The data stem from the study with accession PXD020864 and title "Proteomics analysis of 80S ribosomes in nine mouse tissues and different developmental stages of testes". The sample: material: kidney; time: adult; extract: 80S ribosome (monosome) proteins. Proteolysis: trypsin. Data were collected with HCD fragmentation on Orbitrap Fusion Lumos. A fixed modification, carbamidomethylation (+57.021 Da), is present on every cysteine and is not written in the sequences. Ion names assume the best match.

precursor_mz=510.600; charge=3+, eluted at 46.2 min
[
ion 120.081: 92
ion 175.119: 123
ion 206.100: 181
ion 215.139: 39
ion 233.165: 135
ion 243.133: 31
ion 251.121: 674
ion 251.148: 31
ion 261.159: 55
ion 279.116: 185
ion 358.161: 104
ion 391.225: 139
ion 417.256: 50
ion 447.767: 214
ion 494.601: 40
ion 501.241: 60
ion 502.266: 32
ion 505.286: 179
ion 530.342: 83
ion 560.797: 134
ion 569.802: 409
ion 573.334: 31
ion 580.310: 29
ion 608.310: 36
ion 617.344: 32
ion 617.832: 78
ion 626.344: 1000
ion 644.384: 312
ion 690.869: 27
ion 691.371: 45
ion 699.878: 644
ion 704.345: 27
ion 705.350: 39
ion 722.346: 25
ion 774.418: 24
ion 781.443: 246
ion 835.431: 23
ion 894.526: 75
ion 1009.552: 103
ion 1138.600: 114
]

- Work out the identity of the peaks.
  175.12 = y1; 417.26 = y3; 530.34 = y4; 644.38 = y5; 781.44 = y6; 391.23 = y6^2; 894.53 = y7; 447.77 = y7^2; 1009.55 = y8; 1138.60 = y9; 569.80 = y9^2; 626.34 = y10^2; 699.88 = y11^2; 279.12 = b2; 560.80 = y9-H2O^2; 617.34 = y10-H2O^2; 617.83 = y10-NH3^2; 690.87 = y11-H2O^2; 691.37 = y11-NH3^2; 251.12 = a2; 215.14 = int(IE-CO); 233.17 = int(FI-CO); 243.13 = int(IE); 251.15 = int(LH); 261.16 = int(FI); 358.16 = int(IED); 120.08 = imm(F)

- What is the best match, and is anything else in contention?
  1. MFIEDLHNLNKR, almost certain, 99%